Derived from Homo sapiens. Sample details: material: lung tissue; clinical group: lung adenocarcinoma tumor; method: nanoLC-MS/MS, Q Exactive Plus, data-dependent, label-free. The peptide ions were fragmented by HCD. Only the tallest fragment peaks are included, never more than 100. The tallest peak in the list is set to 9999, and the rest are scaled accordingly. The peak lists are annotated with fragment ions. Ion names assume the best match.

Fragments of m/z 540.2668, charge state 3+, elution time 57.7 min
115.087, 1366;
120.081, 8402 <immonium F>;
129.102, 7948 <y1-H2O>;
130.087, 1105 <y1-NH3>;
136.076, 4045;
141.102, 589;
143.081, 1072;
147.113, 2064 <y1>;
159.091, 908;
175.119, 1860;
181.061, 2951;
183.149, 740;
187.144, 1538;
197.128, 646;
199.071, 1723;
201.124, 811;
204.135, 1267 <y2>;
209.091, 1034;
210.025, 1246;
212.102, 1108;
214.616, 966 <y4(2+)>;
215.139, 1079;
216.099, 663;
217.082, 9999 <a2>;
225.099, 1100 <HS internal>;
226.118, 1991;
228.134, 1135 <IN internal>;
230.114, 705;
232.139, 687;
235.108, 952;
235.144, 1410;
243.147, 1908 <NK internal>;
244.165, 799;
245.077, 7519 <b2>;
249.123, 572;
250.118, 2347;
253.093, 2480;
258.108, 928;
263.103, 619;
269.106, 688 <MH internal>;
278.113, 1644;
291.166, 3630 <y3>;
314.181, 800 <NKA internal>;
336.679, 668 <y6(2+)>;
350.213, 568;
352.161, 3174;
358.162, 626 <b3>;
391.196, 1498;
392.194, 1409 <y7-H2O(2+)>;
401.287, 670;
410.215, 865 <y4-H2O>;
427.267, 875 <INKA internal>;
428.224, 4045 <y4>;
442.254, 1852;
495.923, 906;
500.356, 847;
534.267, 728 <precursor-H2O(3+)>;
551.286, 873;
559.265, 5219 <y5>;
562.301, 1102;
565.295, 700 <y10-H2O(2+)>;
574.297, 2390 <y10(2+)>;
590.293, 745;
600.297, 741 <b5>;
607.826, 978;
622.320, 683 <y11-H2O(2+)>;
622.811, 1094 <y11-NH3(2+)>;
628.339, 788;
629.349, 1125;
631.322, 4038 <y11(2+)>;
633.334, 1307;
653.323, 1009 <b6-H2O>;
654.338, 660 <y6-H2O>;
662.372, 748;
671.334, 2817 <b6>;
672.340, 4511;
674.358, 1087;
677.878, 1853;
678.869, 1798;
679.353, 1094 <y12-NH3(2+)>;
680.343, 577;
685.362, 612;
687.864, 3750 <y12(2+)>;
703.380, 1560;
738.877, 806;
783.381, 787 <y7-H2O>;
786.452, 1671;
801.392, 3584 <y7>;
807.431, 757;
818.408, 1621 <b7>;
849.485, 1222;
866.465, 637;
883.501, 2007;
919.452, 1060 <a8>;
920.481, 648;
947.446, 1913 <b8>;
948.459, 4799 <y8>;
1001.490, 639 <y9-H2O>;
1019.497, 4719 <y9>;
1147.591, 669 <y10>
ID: DEINKAFELMHSGK
Probability correct: 99%
Not ruled out: none
Intensity explained: 57%